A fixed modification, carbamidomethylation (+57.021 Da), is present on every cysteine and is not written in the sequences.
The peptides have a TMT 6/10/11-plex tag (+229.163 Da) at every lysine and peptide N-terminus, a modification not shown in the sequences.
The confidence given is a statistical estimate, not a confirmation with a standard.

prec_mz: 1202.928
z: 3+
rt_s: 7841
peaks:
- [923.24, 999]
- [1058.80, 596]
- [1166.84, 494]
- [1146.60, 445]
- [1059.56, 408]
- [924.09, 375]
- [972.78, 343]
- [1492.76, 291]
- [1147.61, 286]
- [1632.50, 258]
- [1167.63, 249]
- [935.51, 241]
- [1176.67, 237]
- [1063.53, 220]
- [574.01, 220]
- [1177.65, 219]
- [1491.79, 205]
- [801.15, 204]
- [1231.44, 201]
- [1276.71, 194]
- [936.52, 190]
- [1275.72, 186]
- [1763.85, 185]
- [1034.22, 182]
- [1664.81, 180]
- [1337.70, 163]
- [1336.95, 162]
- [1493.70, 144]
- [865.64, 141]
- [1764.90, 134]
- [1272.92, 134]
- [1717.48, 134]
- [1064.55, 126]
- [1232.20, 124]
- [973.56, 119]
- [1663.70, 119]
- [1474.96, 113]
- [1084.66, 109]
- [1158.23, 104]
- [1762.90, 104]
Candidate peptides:
  DGEEKEPPMEEDVGDTDVLQGYQWLLR - 0.90
Calculated monoisotopic mass: 3605.7601 Da
Matched intensity: 62%
Backbone bonds with an ion: 10 of 26
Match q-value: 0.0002
Protein: Integrator complex subunit 1 (INTS1, Q8N201)
Stretches of unproven order: D1-E6, P7-E10, G14-D15, T16-D17, G21-R27
Identified fragments: y7 at 935.51, y8 at 1063.53, y9 at 1176.67, y10 at 1275.72, y12 at 1491.79, y14 at 1663.70, y15 at 1762.90, y21++ at 1231.44, b6 at 1146.60, b6++ at 574.01, b10++ at 801.15, b11++ at 865.64, b12++ at 923.24, b13++ at 972.78, b15++ at 1058.80, b17++ at 1166.84, b19++ at 1272.92, b20++ at 1336.95, y8 isotope at 1064.55, b6 isotope at 1147.61, y9 isotope at 1177.65

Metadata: The sample derives from Homo sapiens. Sample conditions: fraction: 17. The digestion used trypsin. Mass spectrometer: Orbitrap Fusion Lumos. Fragmentation method: CID. Expect fragment mass errors of up to 0.5 m/z.